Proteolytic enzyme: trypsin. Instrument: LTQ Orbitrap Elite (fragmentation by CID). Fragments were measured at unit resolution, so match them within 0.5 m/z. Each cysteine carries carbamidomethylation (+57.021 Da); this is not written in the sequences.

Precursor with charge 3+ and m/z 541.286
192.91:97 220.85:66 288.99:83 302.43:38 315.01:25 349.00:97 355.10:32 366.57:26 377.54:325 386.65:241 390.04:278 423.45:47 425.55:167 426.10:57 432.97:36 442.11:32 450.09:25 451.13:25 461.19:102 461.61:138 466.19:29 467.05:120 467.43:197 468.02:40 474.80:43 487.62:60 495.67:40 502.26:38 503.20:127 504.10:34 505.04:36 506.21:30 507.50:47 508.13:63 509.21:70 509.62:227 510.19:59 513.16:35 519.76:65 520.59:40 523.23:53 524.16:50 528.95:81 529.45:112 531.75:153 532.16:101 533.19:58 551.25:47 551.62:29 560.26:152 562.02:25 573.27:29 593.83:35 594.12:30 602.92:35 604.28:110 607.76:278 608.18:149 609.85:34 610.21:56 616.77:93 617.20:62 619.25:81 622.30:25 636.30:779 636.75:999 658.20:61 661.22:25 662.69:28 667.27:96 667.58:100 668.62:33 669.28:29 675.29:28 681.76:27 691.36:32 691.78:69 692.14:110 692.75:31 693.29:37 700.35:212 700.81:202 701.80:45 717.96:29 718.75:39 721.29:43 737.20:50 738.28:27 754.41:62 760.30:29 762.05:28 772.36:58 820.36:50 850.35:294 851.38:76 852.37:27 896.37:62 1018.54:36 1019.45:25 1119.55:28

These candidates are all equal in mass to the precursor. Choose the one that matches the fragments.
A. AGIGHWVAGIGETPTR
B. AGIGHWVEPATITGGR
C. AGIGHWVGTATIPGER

Choice B, AGIGHWVEPATITGGR. The matched b and y ions number 10 for A, 21 for B and 6 for C.

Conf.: high, 99%
Peaks accounted for: y3 (288.99); y8-H2O++ (377.54); y8++ (386.65); y4 (390.04); b8++ (425.55); y13+++ (461.19); y5 (503.20); y5 iso1 (504.10); b10++ (509.62); b11++ (560.26); y6 (604.28); b12-H2O++ (607.76); b12++ (616.77); b6 (622.30); b13++ (667.58); y7 (675.29); b7 (721.29); y8 (772.36); b8 (850.35); b8 iso1 (851.38); b10 (1018.54); b10 iso1 (1019.45); b11 (1119.55)